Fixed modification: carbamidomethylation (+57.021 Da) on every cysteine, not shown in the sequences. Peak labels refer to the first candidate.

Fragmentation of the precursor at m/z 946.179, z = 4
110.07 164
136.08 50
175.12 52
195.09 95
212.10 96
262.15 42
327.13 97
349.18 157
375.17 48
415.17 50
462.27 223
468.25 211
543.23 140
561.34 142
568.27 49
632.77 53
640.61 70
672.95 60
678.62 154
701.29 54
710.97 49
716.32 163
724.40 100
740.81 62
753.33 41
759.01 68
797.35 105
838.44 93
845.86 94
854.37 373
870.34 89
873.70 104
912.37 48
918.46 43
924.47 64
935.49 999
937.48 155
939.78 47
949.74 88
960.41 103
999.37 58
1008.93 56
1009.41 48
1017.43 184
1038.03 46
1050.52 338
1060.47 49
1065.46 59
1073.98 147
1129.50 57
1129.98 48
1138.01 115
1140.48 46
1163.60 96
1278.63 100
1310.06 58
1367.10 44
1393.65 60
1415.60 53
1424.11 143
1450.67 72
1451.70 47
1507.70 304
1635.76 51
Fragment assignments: 935.49 [y8], 854.37 [b15(2+)], 1050.52 [y9], 1507.70 [y14], 462.27 [y4], 468.25 [y8(2+)], 1017.43 [b18(2+)], 110.07 [imm H], 716.32 [b19(3+)], 349.18 [y3], 678.62 [b18(3+)], 1073.98 [b19(2+)], 1424.11 [b26(2+)], 561.34 [y5], 543.23 [b5], 1138.01 [b20(2+)], 797.35 [b14(2+)], 873.70 [b24(3+)], 960.41 [b17(2+)], 724.40 [y6], 1278.63 [y11], 327.13 [int(NPD)], 212.10 [int(NP)], 1163.60 [y10], 195.09 [b2], 845.86 [b15-17(2+)], 838.44 [y7], 870.34 [b8], 949.74 [b26(3+)], 1450.67 [y13], 640.61 [b17(3+)], 759.01 [b20(3+)], 740.81 [b13(2+)], 1393.65 [y12], 1065.46 [b19-17(2+)], 1310.06 [b24(2+)], 999.37 [b9], 1129.50 [b20-17(2+)], 1008.93 [b18-17(2+)], 632.77 [b11(2+)], 1415.60 [b26-17(2+)], 175.12 [y1], 1635.76 [y15], 136.08 [imm Y], 415.17 [b4], 568.27 [int(PDNLQ)], 375.17 [int(PNY)], 262.15 [y2]
Possible identities:
1. HGGYQPS(fo)DEHKTDLNPDNLQGGDDLDPNYVLSSR | good, 85%
Mods: formylation on S7
Matched intensity: 88%
Backbone bonds with an ion: 26 of 33
Protein match: Creatine kinase B-type (Ckb, Q04447)
Location: 97-130
Precursor neutral mass: 3780.687 Da
Stretches of unproven order: H1-G2, G3-Y4, P6-D8, H10-K11, T12-D13, P16-D17

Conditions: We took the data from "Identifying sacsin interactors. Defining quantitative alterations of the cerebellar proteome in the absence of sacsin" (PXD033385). Organisms in this study: Homo sapiens and Mus musculus. Sample conditions: strain: C57BL/6; material: cerebellum; genotype: Sacs knockout; extract: whole tissue lysate (8 M urea); method: Orbitrap Exploris 480. The proteins had been digested by trypsin. Peptides were fragmented with HCD.